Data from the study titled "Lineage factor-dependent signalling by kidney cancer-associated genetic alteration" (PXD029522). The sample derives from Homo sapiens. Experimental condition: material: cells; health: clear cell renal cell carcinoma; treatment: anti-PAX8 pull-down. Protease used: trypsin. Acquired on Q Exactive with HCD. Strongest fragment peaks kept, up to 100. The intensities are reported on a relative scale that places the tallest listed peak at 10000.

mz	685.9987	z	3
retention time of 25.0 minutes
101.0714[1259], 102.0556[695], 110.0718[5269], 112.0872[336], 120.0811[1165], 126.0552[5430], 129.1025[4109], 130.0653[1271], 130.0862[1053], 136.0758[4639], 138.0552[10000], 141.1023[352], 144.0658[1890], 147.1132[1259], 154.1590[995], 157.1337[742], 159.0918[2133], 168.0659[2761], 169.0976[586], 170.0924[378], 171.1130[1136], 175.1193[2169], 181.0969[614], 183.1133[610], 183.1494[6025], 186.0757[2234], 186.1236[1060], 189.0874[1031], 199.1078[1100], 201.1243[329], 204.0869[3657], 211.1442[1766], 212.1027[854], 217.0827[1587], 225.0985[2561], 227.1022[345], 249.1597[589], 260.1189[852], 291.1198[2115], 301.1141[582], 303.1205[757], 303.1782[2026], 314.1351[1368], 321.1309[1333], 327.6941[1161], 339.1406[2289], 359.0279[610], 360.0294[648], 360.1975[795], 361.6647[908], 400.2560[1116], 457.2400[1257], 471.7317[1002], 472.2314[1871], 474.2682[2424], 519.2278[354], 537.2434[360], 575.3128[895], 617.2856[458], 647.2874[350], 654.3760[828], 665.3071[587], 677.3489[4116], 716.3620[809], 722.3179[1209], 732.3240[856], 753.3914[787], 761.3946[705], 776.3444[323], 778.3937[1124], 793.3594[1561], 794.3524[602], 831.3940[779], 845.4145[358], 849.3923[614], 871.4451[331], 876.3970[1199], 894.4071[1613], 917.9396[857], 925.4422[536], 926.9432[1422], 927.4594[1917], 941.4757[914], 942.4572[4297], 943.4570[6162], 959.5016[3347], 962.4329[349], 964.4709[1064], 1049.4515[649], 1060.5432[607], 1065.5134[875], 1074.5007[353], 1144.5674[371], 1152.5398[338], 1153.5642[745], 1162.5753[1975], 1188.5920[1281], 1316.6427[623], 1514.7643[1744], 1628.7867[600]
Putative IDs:
  HSNPTQGATPTWTPTTR with O-linked sugar of composition HexNAc1 (+203.079 Da); the site is not settled (90%)
Fragment ions:
ox HexNAc fragment 138.06
imm H 110.07
y8-17 942.46
ox HexNAc 204.09
y8 959.50
ox HexNAc-2H2O 168.07
b2 225.10
y4 474.27
b3 339.14
ox HexNAc-H2O 186.08
y1 175.12
imm W 159.09
ox HexNAc fragment 144.07
y14 1514.76
b9 894.41
b8 793.36
Y0^2 926.94
b3-18 321.13
y11 1188.59
imm Q 101.07
y4-17 457.24
b7 722.32
b9-18 876.40
int. PT-28 171.11
int. PT 199.11
y8-17^2 471.73
y8-18 941.48
b7^2 361.66
y5 575.31
int. NP 212.10
b5-18^2 260.12
b16-17^2 831.39
y6 761.39
y12 1316.64
int. PT-18 181.10
y9 1060.54
y15 1628.79
b6 665.31
b5 537.24
y7-17 845.41
b5-18 519.23
b11-18 1074.50
b6-18 647.29
imm R-17 112.09
b8-17 776.34